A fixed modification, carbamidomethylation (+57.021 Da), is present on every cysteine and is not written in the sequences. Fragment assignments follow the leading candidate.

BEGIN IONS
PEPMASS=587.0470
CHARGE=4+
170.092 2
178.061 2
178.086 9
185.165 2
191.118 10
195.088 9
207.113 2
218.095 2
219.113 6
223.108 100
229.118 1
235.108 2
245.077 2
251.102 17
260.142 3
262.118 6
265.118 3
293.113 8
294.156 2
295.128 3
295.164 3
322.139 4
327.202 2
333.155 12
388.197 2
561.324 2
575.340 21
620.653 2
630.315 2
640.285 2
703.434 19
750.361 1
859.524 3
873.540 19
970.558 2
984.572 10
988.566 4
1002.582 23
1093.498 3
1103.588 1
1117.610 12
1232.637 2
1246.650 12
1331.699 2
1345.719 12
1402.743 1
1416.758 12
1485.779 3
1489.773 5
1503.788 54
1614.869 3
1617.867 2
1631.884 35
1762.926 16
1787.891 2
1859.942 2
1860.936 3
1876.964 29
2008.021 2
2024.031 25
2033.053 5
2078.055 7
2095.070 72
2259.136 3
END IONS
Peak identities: 223.108 is a2, 2095.070 is y19, 1503.788 is y14, 1631.884 is y15, 1876.964 is y17, 2024.031 is y18, 1002.582 is y9, 575.340 is y5, 703.434 is y6, 873.540 is y8, 251.102 is b2, 1762.926 is y16, 333.155 is int(AFN), 1117.610 is y10, 1345.719 is y12, 1416.758 is y13, 1246.650 is y11, 191.118 is int(AF-CO), 984.572 is y9-H2O, 2078.055 is y19-NH3, 262.118 is int(FN), 219.113 is int(AF), 322.139 is b3, 1614.869 is y15-NH3, 1860.936 is y17-NH3 isotope, 260.142 is int(MK), 1485.779 is y14-H2O, 207.113 is int(YA-CO), 1859.942 is y17-NH3, 245.077 is int(ED), 235.108 is int(YA), 229.118 is int(VE)
Sequence: SYAFNMKSAVEDEGLKGK(+42.05)ISE (80%)
Observed mass: 2344.159 Da

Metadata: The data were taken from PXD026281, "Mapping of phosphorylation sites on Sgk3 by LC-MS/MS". The sample under study is from Homo sapiens. Conditions of this sample: strain: HEK 293T cells (expression host); material: purified recombinant Sgk3 protein; extract: GluC digest. Protease: Glu-C. Analysis was carried out on Q Exactive. Where isotope peaks gave a fragment's charge, it was converted to its singly charged m/z.